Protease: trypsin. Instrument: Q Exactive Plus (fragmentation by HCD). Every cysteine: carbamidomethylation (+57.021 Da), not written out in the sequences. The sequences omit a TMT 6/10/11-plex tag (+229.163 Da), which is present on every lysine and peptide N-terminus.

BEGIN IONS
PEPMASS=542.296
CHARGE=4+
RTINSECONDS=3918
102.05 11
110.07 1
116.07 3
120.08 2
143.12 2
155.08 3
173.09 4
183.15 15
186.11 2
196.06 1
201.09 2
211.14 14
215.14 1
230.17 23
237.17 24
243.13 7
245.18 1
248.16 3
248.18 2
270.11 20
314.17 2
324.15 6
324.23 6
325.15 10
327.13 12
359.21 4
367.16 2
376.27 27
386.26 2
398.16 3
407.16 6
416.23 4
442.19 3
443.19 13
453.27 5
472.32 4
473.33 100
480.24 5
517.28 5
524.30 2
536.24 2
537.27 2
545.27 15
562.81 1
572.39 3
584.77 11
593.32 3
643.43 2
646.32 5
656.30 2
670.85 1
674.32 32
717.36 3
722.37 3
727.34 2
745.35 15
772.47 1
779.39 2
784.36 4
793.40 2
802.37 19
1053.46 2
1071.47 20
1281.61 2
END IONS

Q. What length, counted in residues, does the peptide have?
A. 17 residues long.

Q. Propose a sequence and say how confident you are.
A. EGEEAGPGDPLLEAVPK, probability 0.99

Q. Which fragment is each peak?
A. 473.33 y2 | 674.32 b4 | 376.27 y1 | 237.17 y2(2+) | 230.17 tag ion | 1071.47 b9 | 270.11 int. PGD | 802.37 b6 | 545.27 b3 | 183.15 int. PL-CO | 745.35 b5 | 211.14 int. PL | 327.13 int. GPGD | 102.05 Imm-E | 243.13 int. LE | 324.23 int. PLL | 453.27 int. PLLE | 646.32 a4 | 480.24 int. PGDPL | 517.28 a3 | 359.21 b1 | 173.09 int. EA-CO | 784.36 b6-H2O | 416.23 b2 | 593.32 int. PGDPLL | 717.36 a5 | 572.39 y3 | 155.08 int. GP | 656.30 b4-H2O | 1053.46 b9-H2O | 727.34 b5-H2O | 643.43 y4 | 314.17 int. LEA | 1281.61 b11 | 201.09 int. EA | 367.16 int. PGDP | 524.30 int. PLLEA | 772.47 y5 | 215.14 int. LE-CO

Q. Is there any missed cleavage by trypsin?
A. Missed sites: 0.

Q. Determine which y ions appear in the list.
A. y1, y2, y3, y4 and y5.

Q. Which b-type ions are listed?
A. b1, b2, b3, b4, b5, b6, b9 and b11.

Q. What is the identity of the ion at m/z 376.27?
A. That's y1 at m/z 376.27, in other words the last residue (K), charge 1+.